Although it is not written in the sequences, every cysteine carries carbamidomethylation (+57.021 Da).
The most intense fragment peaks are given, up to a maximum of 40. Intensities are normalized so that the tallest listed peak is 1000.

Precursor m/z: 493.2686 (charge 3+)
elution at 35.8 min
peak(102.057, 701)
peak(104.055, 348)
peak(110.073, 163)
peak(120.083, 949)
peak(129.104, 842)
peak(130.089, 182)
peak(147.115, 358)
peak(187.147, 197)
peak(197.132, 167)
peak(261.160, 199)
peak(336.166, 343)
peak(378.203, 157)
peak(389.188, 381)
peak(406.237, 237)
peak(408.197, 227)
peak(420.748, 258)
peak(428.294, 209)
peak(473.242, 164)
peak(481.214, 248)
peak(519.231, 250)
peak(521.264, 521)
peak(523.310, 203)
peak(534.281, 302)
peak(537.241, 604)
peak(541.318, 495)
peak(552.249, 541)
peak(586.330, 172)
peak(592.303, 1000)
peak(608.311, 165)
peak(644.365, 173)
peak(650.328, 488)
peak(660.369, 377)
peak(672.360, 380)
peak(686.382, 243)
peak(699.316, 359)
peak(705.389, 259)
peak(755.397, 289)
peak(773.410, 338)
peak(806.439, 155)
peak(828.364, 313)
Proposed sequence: RIPSSMTIAN[Deamidated]GTTK - secure, 99%
Modifications: deamidation on N10
Formula: C61H108N18O22S
Calculated mass: 1476.7606 Da
Error: +15.8 ppm
Neutral mass: 1476.784 Da
Order not fixed by the main ion series: R1-S5, G11-T13
Fragment ions: immonium M at 104.055, y1-H2O at 129.104, y1-NH3 at 130.089, y1 at 147.115, b7-H2O++ at 378.203, y4 at 406.237, y5 at 521.264, b5-H2O at 523.310, b5 at 541.318, y6 at 592.303, a6 at 644.365, b6 at 672.360, y7 at 705.389, b7-H2O at 755.397, b7 at 773.410, y8 at 806.439

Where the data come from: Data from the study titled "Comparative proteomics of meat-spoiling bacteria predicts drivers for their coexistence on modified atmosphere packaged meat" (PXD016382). Conditions of this sample: material: bacterial cells; medium: meat simulation medium; time: exponential growth phase. Peptides were produced with trypsin as the protease. MS2 spectra: HCD, acquired on Q Exactive HF-X.